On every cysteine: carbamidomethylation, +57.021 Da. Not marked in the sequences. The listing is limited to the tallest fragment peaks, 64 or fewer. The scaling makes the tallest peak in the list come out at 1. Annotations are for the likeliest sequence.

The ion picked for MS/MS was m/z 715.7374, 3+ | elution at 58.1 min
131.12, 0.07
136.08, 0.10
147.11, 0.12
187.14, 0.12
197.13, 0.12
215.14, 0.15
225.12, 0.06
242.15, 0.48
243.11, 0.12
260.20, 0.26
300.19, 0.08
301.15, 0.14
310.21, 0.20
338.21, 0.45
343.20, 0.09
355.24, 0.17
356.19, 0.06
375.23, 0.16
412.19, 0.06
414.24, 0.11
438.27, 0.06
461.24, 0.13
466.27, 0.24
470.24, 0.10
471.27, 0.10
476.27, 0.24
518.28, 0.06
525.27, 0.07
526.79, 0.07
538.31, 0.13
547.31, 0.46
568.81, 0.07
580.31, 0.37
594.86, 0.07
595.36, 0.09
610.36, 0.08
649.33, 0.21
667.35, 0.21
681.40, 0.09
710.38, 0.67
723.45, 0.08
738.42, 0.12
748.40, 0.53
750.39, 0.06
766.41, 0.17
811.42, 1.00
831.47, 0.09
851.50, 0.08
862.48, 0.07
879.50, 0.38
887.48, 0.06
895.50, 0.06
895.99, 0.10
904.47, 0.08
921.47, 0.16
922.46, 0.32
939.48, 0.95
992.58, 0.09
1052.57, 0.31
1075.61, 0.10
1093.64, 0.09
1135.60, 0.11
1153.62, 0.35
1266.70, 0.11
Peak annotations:
Y immonium 136.08
y1 147.11
int LT-CO 187.14
a2 197.13
int LT 215.14
b2 225.12
int LQ 242.15
int QN 243.11
y2 260.20
int SVL 300.19
int NSV 301.15
a3 310.21
b3 338.21
int TLQ 343.20
int LLQ 355.24
int LQN 356.19
y3 375.23
int NSVL 414.24
a4 438.27
y8-H2O^2+ 461.24
b4 466.27
y8^2+ 470.24
y4 476.27
y9^2+ 526.79
y5 547.31
b5 580.31
b6-H2O 649.33
b6 667.35
y12-H2O^2+ 681.40
y6 710.38
a7 738.42
b7-H2O 748.40
b7 766.41
y7 811.42
y15-H2O^2+ 831.47
a8 851.50
b8-NH3 862.48
b8 879.50
y16-H2O^2+ 895.50
y16-NH3^2+ 895.99
y8-H2O 921.47
y8-NH3 922.46
y8 939.48
b9 992.58
y9 1052.57
b10 1093.64
y10-H2O 1135.60
y10 1153.62
y11 1266.70
Best match: (-17.03)-QLLQNSVLLTLQTYATDLK
How sure: 0.99
Formula: C97H161N23O31
Bonds covered: 17 of 18
Protein match: N-lysine methyltransferase SETD6 (SETD6, Q8TBK2)
Location: 414-432
Order not shown by the fragments: Q1-L2

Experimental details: Derived from Homo sapiens. Digest: trypsin. The peptide ions were fragmented by HCD.